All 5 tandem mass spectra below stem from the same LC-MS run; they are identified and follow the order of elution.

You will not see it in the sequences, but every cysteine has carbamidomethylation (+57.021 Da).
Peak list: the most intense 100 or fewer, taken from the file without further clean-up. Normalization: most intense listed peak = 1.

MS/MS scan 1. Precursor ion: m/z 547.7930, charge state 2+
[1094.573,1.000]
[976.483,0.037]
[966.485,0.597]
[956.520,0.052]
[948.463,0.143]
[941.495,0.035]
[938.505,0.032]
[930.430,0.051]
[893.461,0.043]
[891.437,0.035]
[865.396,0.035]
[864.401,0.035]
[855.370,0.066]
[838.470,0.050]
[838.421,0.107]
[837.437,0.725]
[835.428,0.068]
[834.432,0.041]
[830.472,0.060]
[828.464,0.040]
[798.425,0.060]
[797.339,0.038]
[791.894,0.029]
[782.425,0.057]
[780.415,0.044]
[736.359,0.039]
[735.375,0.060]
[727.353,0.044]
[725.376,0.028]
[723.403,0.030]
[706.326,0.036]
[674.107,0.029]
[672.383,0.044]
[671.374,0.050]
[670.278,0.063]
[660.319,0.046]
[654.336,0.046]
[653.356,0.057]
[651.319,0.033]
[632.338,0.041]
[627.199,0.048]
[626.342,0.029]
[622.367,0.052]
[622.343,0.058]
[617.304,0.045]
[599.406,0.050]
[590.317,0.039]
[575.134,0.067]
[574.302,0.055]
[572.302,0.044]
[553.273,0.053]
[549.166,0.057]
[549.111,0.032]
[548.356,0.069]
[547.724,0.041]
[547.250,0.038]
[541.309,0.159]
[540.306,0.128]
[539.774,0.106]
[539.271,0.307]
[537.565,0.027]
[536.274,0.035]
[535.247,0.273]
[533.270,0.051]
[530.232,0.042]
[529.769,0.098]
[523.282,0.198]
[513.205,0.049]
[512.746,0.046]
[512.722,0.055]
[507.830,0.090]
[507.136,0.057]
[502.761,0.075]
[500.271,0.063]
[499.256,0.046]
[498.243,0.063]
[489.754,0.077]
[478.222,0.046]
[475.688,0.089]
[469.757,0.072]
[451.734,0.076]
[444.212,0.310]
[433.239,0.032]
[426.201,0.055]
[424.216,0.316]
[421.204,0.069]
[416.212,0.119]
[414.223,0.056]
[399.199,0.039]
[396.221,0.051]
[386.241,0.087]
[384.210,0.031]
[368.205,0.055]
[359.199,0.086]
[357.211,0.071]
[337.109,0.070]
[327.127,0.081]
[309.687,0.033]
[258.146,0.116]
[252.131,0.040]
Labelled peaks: 424.22 y4+, 523.28 y5+ +V, 622.37 y6+ +V, 723.40 y7+ +T, 780.42 y8+ +G, 837.44 y9+ +G, 966.49 y10+ +E, 258.15 b2+ +KE, 572.30 b6+, 671.37 b7+ +V, 834.43 b8+ +Y, 891.44 b9+ +G, 948.46 b10+ +G, 653.36 b7-H2O+, 654.34 b7-NH3+, 539.27 prec-NH3++, 1094.57 prec+, 357.21 int. GTVV, 539.77 prec-NH3++ iso1, 672.38 b7+ iso1
Putative peptide: KEGGTVVYGGK
Conf.: 0.99
Modified residues: none
Calculated monoisotopic mass: 1093.5768 Da
Mass error: -4.9 ppm
Share of listed intensity explained: 45%

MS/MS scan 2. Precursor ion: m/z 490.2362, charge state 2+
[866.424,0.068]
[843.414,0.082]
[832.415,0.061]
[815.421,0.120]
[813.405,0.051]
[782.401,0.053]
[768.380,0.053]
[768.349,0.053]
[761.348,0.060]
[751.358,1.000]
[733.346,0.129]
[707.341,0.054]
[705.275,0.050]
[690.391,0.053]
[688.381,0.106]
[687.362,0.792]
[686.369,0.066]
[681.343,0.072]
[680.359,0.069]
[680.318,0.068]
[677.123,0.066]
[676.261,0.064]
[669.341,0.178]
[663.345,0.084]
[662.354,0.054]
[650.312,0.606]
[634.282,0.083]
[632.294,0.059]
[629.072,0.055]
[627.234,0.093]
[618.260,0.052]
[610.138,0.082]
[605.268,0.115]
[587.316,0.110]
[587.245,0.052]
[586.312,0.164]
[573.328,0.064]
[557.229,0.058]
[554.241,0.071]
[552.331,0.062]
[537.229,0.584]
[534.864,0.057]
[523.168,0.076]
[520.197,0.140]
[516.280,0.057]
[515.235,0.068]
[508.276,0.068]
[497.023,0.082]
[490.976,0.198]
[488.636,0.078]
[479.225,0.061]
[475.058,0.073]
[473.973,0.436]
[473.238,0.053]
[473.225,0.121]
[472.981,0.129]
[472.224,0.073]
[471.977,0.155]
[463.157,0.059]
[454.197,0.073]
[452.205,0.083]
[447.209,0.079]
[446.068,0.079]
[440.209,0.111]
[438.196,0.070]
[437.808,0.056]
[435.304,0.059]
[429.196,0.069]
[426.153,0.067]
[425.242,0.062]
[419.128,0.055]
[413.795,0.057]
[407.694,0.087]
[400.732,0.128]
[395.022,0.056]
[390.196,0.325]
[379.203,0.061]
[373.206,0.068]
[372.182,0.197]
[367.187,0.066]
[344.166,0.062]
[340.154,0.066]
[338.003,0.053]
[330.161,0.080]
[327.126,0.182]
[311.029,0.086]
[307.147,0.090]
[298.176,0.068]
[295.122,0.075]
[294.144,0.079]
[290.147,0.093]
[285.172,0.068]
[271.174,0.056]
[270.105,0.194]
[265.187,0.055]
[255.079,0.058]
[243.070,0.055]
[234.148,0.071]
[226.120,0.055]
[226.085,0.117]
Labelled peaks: 390.20 y3+ +QDK, 537.23 y4+ +M[Oxidation], 650.31 y5+ +L, 751.36 y6+ +T, 330.16 b3+ +DLT, 372.18 y3-H2O+, 520.20 y4-NH3+, 586.31 y5-CH4SO+, 687.36 y6-CH4SO+, 733.35 y6-H2O+, 587.32 y5-CH4SO+ iso1
Putative peptide: DLTLM[Oxidation]QDK
Conf.: 0.98
Modified residues: oxidation on M5
Calculated monoisotopic mass: 978.4692 Da
Mass error: -11.6 ppm
Share of listed intensity explained: 36%

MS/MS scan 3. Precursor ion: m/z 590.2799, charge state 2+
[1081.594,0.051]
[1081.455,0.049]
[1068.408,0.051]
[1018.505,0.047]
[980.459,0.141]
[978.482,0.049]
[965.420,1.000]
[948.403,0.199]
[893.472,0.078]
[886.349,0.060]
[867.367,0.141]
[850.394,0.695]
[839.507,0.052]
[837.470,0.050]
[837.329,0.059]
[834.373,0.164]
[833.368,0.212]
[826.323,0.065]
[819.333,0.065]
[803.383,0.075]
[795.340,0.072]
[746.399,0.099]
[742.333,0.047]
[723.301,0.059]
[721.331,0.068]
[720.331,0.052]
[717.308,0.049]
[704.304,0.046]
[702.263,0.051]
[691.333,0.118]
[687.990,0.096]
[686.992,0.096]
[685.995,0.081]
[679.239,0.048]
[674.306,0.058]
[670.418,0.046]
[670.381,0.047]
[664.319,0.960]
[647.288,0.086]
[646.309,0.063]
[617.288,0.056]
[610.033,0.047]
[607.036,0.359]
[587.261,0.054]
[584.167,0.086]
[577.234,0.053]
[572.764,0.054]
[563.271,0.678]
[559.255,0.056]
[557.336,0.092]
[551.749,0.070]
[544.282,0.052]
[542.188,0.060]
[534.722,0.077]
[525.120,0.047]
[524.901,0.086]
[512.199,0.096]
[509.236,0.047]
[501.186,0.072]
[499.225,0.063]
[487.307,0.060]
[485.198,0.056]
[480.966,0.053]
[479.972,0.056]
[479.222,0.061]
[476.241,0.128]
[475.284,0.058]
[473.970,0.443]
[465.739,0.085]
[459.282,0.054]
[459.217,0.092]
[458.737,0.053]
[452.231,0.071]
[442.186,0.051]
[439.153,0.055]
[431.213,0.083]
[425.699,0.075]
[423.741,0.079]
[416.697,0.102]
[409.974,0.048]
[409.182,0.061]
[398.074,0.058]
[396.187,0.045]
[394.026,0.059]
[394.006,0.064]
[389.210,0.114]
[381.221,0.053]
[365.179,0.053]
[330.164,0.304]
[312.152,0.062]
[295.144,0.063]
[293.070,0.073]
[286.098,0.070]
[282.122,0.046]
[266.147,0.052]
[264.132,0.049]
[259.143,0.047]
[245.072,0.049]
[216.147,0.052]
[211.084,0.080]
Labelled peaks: 389.21 y3+ +NQK, 476.24 y4+ +S, 563.27 y5+ +S, 664.32 y6+ +T, 850.39 y7+ +W, 425.70 y7++, 965.42 y8+ +D, 330.16 b3+ +TLD, 617.29 b5+ +WT, 459.22 y4-NH3+, 646.31 y6-H2O+, 647.29 y6-NH3+, 833.37 y7-NH3+, 416.70 y7-H2O++, 948.40 y8-NH3+, 312.15 b3-H2O+, 834.37 y7-NH3+ iso1
Putative peptide: TLDWTSSNQK
Conf.: 0.99
Modified residues: none
Calculated monoisotopic mass: 1178.5568 Da
Mass error: -9.8 ppm
Share of listed intensity explained: 45%

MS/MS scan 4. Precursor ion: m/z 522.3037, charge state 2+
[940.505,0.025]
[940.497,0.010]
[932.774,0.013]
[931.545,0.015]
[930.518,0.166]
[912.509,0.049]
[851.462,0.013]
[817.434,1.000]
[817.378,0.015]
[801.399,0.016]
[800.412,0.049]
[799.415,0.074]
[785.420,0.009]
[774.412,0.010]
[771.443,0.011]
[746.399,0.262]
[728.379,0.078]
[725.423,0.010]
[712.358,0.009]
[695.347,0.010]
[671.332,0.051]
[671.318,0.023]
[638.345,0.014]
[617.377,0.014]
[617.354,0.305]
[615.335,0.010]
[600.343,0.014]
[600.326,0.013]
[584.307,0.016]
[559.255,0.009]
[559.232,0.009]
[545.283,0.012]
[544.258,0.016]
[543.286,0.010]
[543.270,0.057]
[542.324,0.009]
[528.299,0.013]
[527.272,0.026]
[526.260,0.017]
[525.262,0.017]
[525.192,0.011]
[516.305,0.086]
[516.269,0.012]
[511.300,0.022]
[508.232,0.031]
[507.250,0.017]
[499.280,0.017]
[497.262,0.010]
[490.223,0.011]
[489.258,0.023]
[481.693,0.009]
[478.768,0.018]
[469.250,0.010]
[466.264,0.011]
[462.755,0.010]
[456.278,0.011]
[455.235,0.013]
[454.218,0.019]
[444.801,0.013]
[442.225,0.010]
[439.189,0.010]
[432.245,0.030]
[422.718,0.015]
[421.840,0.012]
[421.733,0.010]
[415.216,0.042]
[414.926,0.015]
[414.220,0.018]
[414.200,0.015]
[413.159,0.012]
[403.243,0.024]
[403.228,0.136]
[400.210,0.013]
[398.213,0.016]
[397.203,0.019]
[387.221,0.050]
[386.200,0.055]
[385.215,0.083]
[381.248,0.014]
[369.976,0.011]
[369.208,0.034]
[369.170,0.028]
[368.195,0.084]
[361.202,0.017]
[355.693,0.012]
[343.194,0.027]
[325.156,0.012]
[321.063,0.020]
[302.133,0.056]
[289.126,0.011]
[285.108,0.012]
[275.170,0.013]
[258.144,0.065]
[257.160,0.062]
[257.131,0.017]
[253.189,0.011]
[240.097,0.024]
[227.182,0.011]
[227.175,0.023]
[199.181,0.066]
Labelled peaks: 275.17 y2+ +QK, 403.23 y3+ +Q, 516.31 y4+ +L, 617.35 y5+ +T, 746.40 y6+ +E, 817.43 y7+ +A, 930.52 y8+ +L, 227.18 b2+ +LL, 528.30 b5+ +AET, 257.16 y2-H2O+, 258.14 y2-NH3+, 385.22 y3-H2O+, 386.20 y3-NH3+, 499.28 y4-NH3+, 600.33 y5-NH3+, 912.51 y8-H2O+, 199.18 a2+, 302.13 int. AET, 343.19 int. TLQ, 415.22 int. LAET
Putative peptide: LLAETLQQK
Conf.: 0.99
Modified residues: none
Calculated monoisotopic mass: 1042.6023 Da
Mass error: -9.0 ppm
Share of listed intensity explained: 62%

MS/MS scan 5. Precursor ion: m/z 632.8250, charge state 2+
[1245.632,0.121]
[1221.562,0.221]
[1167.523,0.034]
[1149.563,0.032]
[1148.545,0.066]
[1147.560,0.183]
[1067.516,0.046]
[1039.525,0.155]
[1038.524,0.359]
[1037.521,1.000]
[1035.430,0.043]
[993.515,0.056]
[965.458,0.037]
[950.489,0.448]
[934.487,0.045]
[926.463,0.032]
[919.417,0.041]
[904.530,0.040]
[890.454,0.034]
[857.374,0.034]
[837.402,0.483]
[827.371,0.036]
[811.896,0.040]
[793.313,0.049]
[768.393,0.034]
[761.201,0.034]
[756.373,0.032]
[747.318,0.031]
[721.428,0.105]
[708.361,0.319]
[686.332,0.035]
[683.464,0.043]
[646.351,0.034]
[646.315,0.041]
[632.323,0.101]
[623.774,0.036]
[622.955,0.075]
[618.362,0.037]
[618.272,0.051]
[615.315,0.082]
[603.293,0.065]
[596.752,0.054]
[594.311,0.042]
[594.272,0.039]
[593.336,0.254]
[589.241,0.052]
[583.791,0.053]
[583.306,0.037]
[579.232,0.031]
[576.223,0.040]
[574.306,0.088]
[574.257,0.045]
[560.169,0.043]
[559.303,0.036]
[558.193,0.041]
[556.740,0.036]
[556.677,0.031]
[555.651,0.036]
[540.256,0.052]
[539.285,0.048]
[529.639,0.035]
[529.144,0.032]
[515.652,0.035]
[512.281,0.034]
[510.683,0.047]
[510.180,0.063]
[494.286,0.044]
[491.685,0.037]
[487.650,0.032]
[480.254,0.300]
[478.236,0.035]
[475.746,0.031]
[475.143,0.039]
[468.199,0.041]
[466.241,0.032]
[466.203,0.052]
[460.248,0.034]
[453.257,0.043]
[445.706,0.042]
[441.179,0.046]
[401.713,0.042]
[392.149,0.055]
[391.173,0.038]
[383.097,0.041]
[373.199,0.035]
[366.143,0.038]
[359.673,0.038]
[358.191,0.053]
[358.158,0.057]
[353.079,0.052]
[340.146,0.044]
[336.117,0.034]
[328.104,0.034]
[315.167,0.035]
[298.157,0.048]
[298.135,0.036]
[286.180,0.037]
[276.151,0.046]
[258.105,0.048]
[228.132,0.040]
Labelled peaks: 480.25 y4+, 593.34 y5+ +L, 708.36 y6+ +D, 837.40 y7+ +E, 950.49 y8+ +L, 475.75 y8++, 1037.52 y9+ +S, 228.13 b2+ +VQ, 315.17 b3+ +S, 1147.56 y10-H2O+, 1148.55 y10-NH3+, 298.14 b3-NH3+, 539.29 b5-H2O+, 540.26 b5-NH3+, 340.15 int. LED-H2O, 358.16 int. LED, 1038.52 y9+ iso1, 1039.53 y9+ iso2
Putative peptide: VQSLEDLTGFR
Conf.: 0.99
Modified residues: none
Calculated monoisotopic mass: 1263.6459 Da
Mass error: -8.3 ppm
Share of listed intensity explained: 50%

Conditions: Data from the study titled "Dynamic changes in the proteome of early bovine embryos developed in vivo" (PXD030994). Material from Bos taurus was analysed. Embryo pools lysed, reduced, alkylated and Trypsin/LysC digested with PreOmics iST kit; one embryo-equivalent (~300 ng) on Aurora C18 nanoLC column, 120 min gradient, timsTOF Pro DDA-PASEF; spectral counting quantification. Recorded for this sample: strain: Holstein (donor dams); material: pooled embryos; setting: developed in vivo; time: blastocyst. Proteins were digested with trypsin. Measured on timsTOF Pro.